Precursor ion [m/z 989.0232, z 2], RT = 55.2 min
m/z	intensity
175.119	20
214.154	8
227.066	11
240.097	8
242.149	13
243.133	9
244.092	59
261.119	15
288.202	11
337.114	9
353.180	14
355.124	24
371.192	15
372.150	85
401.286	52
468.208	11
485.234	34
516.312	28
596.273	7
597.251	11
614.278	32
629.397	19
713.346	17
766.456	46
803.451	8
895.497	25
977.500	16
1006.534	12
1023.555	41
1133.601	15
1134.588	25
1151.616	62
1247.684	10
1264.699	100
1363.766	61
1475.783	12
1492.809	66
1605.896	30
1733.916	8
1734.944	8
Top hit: DQQLEVLQQEHLDLLR (prob. 0.99)
PTMs: none | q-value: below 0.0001 | Protein: Golgin A3 (GOLGA3, A0A8C0PBI3) | Residues: 699-714 | Organism: Canis lupus | Neutral mass: 1976.032 Da | Order not shown by the fragments: D1-Q2
Labelled peaks: {"175.119": "y1 +R", "288.202": "y2 +L", "401.286": "y3 +L", "516.312": "y4 +D", "629.397": "y5 +L", "766.456": "y6 +H", "895.497": "y7 +E", "1023.555": "y8 +Q", "1151.616": "y9 +Q", "1264.699": "y10 +L", "1363.766": "y11 +V", "1492.809": "y12 +E", "1605.896": "y13 +L", "803.451": "y13++", "244.092": "b2 +DQ", "372.150": "b3 +Q", "485.234": "b4 +L", "614.278": "b5 +E", "713.346": "b6 +V", "1006.534": "y8-NH3", "1133.601": "y9-H2O", "1134.588": "y9-NH3", "1475.783": "y12-NH3", "227.066": "b2-NH3", "355.124": "b3-NH3", "468.208": "b4-NH3", "597.251": "b5-NH3", "214.154": "int. QL-CO", "242.149": "int. QL", "243.133": "int. LE", "353.180": "int. QLE-H2O", "371.192": "int. QLE"}

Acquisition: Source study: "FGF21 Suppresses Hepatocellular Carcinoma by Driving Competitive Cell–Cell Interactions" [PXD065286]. The sample was obtained from Canis lupus familiaris. Conditions of this sample: strain: MDCK; material: cells; genotype: FLAG-tagged ASK1 stable expression with tetracycline-inducible Scrib shRNA; extract: biotin switch, anti-FLAG immunoprecipitation of ASK1, trypsin digest. Proteins were digested with trypsin. The data come from Q Exactive.